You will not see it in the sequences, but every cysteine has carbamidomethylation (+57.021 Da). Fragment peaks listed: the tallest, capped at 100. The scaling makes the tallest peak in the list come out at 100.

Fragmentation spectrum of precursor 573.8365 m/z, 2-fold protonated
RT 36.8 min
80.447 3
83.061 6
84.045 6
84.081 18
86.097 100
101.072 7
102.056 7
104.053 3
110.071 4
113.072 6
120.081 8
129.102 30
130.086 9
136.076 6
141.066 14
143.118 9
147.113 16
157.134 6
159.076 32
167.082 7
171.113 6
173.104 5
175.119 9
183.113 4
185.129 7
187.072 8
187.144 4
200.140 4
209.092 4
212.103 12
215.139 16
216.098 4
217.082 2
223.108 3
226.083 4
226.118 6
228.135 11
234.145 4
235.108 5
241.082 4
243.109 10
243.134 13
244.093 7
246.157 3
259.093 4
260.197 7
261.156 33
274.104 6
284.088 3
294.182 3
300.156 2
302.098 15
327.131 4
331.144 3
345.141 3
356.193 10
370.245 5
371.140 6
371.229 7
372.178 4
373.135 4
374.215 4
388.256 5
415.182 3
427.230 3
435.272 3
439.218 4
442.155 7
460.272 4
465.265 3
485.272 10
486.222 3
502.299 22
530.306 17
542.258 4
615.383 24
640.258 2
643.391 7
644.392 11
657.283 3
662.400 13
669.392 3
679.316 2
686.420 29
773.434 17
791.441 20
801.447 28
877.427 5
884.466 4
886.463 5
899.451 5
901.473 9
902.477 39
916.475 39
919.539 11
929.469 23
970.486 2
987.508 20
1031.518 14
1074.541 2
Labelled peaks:
mz,ion
84.05,E-H2O immonium
84.08,K-NH3 immonium
86.10,L/I immonium
102.06,E immonium
120.08,F immonium
175.12,y1
200.14,a2
228.14,b2
435.27,y3
460.27,y7++
485.27,b4
662.40,y5
773.43,y6-H2O
791.44,y6
919.54,y7
Putative IDs:
  INKENLFLR - 99%
Formula: C52H87N15O14
Mass error: +2.4 ppm
Explained intensity: 24%
Bond coverage: 5 of 8
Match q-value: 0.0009
Protein match: DNA mismatch repair protein MutS (mutS, A0A0B7GVD8)
Neutral mass: 1145.658 Da
Residues whose order the peaks leave open: I1-N2, N5-L6, F7-L8
Likely also present: ASADDALNQIK (2+, m/z 573.30): y1 147.11, b2 159.08, y2 260.20, b4 345.14, y3 388.26, y4 502.30, y5 615.38, y6 686.42, y7 801.45, y8 916.48, y9 987.51, y10 1074.54

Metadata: Conditions of this sample: organism: Treponema phagedenis; material: cell pellet. Digestion was done with trypsin. Mass spectrometer used: Q Exactive.